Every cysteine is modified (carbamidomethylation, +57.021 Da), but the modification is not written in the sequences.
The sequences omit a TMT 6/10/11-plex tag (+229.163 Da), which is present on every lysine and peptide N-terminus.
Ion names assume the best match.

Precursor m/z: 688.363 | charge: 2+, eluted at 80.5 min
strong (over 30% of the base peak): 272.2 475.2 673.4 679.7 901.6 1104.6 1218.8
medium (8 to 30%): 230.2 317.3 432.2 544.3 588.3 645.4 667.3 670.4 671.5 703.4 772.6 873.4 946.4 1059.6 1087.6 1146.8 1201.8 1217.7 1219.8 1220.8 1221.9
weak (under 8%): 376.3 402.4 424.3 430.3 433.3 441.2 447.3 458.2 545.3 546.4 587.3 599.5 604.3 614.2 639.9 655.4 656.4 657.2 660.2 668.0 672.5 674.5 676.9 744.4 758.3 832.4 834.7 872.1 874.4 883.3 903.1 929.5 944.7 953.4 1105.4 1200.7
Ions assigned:
| m/z | ion |
|---|---|
| 475.2 | y3 |
| 604.3 | y4 |
| 703.4 | y5 |
| 832.4 | y6 |
| 946.4 | y7 |
| 1059.6 | y8 |
| 317.3 | b1 |
| 430.3 | b2 |
| 544.3 | b3 |
| 673.4 | b4 |
| 772.6 | b5 |
| 901.6 | b6 |
| 1087.6 | b7 |
| 1201.8 | b8 |
| 272.2 | y2-NH3 |
| 587.3 | y4-NH3 |
| 929.5 | y7-NH3 |
| 655.4 | b4-H2O |
| 656.4 | b4-NH3 |
| 402.4 | a2 |
| 645.4 | a4 |
| 679.7 | prec-H2O²⁺ |
| 545.3 | b3 M+1 |
| 674.5 | b4 M+1 |
Call: SLNEVEWNR
Match probability: 99%
Next best: -
Mods: only the fixed ones
Formula: C57[13C]4H95N16[15N]O19
Matched intensity: 57%
Backbone bonds with an ion: 8 of 8
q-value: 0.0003
Measured neutral mass: 1374.711 Da

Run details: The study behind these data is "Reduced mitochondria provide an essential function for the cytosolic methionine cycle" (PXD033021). The specimen is from Paratrimastix pyriformis. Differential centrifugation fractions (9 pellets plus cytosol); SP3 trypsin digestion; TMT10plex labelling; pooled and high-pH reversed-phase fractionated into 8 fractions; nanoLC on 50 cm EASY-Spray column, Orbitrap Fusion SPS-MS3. Conditions of this sample: material: cells; tmt channels: differential centrifugation subcellular fractions (LOPIT). Cleaved with trypsin. Acquisition: CID on Orbitrap Fusion. Expect fragment mass errors of up to 0.5 m/z.